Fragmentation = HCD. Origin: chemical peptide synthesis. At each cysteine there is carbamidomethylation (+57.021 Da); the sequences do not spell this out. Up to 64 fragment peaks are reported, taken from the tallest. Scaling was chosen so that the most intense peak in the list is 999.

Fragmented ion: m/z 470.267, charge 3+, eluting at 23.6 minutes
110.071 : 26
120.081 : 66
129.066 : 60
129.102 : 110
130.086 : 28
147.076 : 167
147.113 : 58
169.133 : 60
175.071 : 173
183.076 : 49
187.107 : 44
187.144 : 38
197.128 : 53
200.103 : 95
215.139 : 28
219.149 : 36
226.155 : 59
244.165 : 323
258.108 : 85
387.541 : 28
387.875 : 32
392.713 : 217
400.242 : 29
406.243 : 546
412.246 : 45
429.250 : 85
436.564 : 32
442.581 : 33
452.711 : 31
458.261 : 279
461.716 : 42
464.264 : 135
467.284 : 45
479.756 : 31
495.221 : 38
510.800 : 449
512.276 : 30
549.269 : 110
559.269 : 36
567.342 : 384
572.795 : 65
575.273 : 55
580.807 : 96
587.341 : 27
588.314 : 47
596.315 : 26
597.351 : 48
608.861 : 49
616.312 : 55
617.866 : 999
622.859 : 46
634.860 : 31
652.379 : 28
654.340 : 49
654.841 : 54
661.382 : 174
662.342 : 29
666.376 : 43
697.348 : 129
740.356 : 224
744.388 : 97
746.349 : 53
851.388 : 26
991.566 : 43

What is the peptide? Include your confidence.
SSTLSISRVPHPK 99%

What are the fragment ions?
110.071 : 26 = immonium H
120.081 : 66 = ?
129.066 : 60 = ?
129.102 : 110 = y1-H2O
130.086 : 28 = y1-NH3
147.076 : 167 = a2
147.113 : 58 = y1
169.133 : 60 = int VP-CO
175.071 : 173 = b2
183.076 : 49 = ?
187.107 : 44 = ?
187.144 : 38 = int TL-CO
197.128 : 53 = int VP
200.103 : 95 = ?
215.139 : 28 = int TL
219.149 : 36 = ?
226.155 : 59 = y2-H2O
244.165 : 323 = y2
258.108 : 85 = b3-H2O
387.541 : 28 = ?
387.875 : 32 = ?
392.713 : 217 = ?
400.242 : 29 = ?
406.243 : 546 = ?
412.246 : 45 = y11(3+)
429.250 : 85 = ?
436.564 : 32 = ?
442.581 : 33 = ?
452.711 : 31 = ?
458.261 : 279 = ?
461.716 : 42 = ?
464.264 : 135 = precursor-H2O(3+)
467.284 : 45 = y8(2+)
479.756 : 31 = ?
495.221 : 38 = ?
510.800 : 449 = y9(2+)
512.276 : 30 = ?
549.269 : 110 = ?
559.269 : 36 = ?
567.342 : 384 = y10(2+)
572.795 : 65 = ?
575.273 : 55 = ?
580.807 : 96 = ?
587.341 : 27 = ?
588.314 : 47 = ?
596.315 : 26 = ?
597.351 : 48 = ?
608.861 : 49 = y11-H2O(2+)
616.312 : 55 = ?
617.866 : 999 = y11(2+)
622.859 : 46 = ?
634.860 : 31 = ?
652.379 : 28 = y12-H2O(2+)
654.340 : 49 = ?
654.841 : 54 = ?
661.382 : 174 = y12(2+)
662.342 : 29 = ?
666.376 : 43 = ?
697.348 : 129 = ?
740.356 : 224 = ?
744.388 : 97 = ?
746.349 : 53 = ?
851.388 : 26 = ?
991.566 : 43 = ?